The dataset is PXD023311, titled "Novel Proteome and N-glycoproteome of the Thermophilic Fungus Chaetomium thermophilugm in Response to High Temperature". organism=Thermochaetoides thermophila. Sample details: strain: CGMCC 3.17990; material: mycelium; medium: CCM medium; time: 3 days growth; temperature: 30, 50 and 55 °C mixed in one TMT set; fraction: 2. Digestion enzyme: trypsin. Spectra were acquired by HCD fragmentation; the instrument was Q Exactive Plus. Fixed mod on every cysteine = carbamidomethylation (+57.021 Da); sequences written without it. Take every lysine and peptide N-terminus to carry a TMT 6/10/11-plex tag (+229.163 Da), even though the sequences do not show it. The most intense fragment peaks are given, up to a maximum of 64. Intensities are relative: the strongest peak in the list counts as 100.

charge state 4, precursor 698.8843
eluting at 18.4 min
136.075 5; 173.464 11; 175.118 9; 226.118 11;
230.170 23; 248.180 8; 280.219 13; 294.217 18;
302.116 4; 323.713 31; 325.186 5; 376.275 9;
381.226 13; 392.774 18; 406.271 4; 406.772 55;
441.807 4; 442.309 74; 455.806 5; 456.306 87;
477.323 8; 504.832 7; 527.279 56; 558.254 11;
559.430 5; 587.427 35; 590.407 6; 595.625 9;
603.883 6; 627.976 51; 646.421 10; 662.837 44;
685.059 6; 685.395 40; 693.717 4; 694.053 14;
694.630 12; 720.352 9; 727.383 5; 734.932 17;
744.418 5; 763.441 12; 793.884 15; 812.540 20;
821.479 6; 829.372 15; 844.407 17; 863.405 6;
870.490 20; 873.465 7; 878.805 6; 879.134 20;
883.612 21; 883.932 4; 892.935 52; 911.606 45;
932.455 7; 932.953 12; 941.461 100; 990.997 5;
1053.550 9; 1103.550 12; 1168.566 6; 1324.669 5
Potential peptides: {"KPQVPPTFDGVDYEDNKR": "near certain, 99%"}
Elemental formula: C117[13C]12H201N28[15N]3O37
Precursor error: -1.2 ppm
Backbone bonds with an ion: 13 of 17
Protein: Uncharacterized protein (CTHT_0060200, G0SEZ1)
Location: 13-30
Order not shown by the fragments: P2-Q3, V11-D12, Y13-E14, N16-K17
Annotated peaks: [(136.075, "immonium Y"), (175.118, "y1"), (226.118, "internal PQ"), (230.170, "tag ion"), (294.217, "b1(2+)"), (323.713, "y3(2+)"), (325.186, "internal PQV"), (381.226, "y4(2+)"), (406.772, "b3(2+)"), (456.306, "b4(2+)"), (504.832, "b5(2+)"), (527.279, "y6(2+)"), (558.254, "internal PPTFD"), (559.430, "a1"), (587.427, "b1"), (595.625, "y13(3+)"), (603.883, "b7(2+)"), (627.976, "y14(3+)"), (646.421, "y3"), (662.837, "y9(2+)"), (694.630, "precursor-NH3(4+)"), (720.352, "y10(2+)"), (734.932, "b9(2+)"), (744.418, "y4-NH3"), (763.441, "b10(2+)"), (793.884, "y11(2+)"), (812.540, "b3"), (844.407, "y12(2+)"), (870.490, "b12(2+)"), (873.465, "b17(3+)"), (883.612, "a4"), (883.932, "y13-H2O(2+)"), (892.935, "y13(2+)"), (911.606, "b4"), (932.455, "y14-H2O(2+)"), (932.953, "y14-NH3(2+)"), (941.461, "y14(2+)"), (990.997, "y15(2+)"), (1053.550, "y6"), (1103.550, "y17(2+)"), (1324.669, "y9")]